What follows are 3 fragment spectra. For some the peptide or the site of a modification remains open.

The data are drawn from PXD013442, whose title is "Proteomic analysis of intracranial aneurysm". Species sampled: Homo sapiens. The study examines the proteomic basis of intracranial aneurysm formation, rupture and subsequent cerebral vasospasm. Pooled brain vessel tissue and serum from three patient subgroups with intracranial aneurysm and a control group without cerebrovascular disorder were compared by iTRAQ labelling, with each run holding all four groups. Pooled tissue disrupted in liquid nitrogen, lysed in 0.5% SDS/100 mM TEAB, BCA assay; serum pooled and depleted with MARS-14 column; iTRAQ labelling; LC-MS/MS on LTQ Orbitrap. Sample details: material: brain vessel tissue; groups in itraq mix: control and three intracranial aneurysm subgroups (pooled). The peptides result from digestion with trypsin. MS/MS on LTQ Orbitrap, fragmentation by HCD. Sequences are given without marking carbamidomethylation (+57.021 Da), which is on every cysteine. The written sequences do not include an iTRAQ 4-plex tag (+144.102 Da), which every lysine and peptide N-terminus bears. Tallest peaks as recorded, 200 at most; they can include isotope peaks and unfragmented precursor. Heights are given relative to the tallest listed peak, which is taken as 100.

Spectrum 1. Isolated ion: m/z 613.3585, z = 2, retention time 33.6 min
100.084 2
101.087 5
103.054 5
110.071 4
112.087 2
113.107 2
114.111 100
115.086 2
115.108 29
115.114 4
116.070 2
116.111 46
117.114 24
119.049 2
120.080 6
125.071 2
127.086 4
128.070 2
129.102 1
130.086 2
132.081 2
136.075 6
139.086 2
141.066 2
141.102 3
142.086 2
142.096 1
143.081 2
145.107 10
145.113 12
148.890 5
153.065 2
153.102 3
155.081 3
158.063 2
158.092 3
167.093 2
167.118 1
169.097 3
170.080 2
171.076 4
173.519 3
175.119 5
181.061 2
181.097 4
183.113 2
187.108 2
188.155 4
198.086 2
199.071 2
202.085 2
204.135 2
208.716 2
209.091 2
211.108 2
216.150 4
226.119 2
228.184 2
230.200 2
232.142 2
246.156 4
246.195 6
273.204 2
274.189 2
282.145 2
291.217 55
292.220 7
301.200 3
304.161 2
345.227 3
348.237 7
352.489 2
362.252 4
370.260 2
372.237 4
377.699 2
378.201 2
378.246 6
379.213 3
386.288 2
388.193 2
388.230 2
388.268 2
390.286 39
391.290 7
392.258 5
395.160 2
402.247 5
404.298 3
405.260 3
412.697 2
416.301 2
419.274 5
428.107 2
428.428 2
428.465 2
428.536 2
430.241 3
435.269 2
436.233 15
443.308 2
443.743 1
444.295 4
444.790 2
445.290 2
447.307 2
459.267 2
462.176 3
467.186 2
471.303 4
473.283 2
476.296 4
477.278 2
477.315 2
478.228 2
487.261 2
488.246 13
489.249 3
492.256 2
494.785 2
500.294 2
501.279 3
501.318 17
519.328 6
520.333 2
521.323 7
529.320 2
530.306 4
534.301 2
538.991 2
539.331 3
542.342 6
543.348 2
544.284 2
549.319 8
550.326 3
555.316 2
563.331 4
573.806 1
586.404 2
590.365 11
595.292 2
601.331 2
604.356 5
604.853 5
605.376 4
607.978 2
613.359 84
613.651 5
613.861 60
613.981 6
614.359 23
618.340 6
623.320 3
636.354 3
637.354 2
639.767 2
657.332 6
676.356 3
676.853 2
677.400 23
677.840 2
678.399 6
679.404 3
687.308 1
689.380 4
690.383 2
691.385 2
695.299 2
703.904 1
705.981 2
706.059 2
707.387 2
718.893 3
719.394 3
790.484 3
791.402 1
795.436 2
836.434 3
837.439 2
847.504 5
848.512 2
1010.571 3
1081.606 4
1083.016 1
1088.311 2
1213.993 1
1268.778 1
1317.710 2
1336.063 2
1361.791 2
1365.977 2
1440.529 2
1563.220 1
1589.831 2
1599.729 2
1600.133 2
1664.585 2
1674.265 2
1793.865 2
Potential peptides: {"AYSVAAEVK": "25%", "AYSVAEAVK": "15%"}
These differ by one swap of neighbours.
Neutral mass: 1224.702 Da
Ions assigned, taking the likeliest candidate: 291.22 (y1 +K) | 390.29 (y2 +V) | 519.33 (y3 +E) | 590.37 (y4 +A) | 847.50 (y7 +SVA) | 1010.57 (y8 +Y) | 216.15 (b1 +A) | 379.21 (b2 +Y) | 636.35 (b5 +SVA) | 707.39 (b6 +A) | 836.43 (b7 +E) | 273.20 (y1-18) | 274.19 (y1-17) | 501.32 (y3-18) | 618.34 (b5-18) | 689.38 (b6-18) | 188.16 (a1) | 604.36 (prec-18^2) | 613.36 (prec^2) | 136.08 (Imm-Y) | 114.11 (tag reporter) | 115.11 (tag reporter) | 115.11 (tag reporter) | 116.11 (tag reporter) | 117.11 (tag reporter) | 292.22 (y1 M+1) | 391.29 (y2 M+1) | 520.33 (y3 M+1) | 604.85 (prec-18^2 M+1) | 613.86 (prec^2 M+1) | 614.36 (prec^2 M+2) | 637.35 (b5 M+1) | 690.38 (b6-18 M+1) | 691.39 (b6-18 M+2) | 837.44 (b7 M+1) | 848.51 (y7 M+1)

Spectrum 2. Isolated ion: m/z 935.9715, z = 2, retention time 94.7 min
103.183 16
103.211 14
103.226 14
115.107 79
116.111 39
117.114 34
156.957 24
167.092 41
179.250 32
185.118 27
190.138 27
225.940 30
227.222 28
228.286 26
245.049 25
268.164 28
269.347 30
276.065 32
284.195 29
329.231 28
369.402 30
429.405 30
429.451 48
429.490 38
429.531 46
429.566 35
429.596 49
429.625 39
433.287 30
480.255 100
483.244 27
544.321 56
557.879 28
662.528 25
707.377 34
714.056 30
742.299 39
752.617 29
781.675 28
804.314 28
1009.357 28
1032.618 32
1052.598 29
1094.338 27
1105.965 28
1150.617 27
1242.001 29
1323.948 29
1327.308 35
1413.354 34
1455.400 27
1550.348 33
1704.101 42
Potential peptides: no peptide assigned
Neutral mass: 1869.928 Da

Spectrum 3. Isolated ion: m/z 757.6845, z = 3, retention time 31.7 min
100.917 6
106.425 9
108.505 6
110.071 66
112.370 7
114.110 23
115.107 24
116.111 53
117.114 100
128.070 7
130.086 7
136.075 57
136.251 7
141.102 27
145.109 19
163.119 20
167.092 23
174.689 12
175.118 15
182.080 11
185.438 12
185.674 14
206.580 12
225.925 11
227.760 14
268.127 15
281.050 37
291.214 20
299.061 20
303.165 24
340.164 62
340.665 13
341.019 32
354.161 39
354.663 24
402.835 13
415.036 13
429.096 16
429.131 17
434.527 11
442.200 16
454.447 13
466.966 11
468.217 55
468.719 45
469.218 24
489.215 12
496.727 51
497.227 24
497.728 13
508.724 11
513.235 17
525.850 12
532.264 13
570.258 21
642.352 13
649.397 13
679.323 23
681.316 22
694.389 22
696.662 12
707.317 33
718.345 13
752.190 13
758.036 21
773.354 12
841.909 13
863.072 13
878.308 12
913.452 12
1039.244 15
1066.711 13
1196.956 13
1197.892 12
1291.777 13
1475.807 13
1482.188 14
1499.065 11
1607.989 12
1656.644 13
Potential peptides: not identified
Neutral mass: 2270.032 Da